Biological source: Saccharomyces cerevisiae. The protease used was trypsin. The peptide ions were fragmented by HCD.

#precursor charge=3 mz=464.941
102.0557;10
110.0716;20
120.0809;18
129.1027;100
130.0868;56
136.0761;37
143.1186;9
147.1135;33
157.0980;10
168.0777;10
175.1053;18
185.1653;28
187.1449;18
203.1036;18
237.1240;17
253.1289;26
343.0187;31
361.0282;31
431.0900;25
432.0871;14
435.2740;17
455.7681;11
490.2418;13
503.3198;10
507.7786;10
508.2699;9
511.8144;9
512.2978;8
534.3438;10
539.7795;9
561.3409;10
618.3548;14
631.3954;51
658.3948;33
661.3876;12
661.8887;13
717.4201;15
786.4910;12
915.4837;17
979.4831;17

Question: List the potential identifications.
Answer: AGIEHVKPPGFIK
Est. probability: 0.99

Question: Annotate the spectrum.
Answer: 102.0557 = imm(E), 110.0716 = imm(H), 120.0809 = imm(F), 129.1027 = y1-H2O, 130.0868 = y1-NH3, 147.1135 = y1, 490.2418 = b5-H2O, 511.8144 = y9 2+, 561.3409 = y5, 658.3948 = y6, 661.3876 = y12 2+, 661.8887 = y12 2+ M+1, 786.4910 = y7

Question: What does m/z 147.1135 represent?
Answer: The identity of the m/z 147.1135 peak is y1: the last residue (K), charge 1+.

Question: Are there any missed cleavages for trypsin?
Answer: No missed cleavages.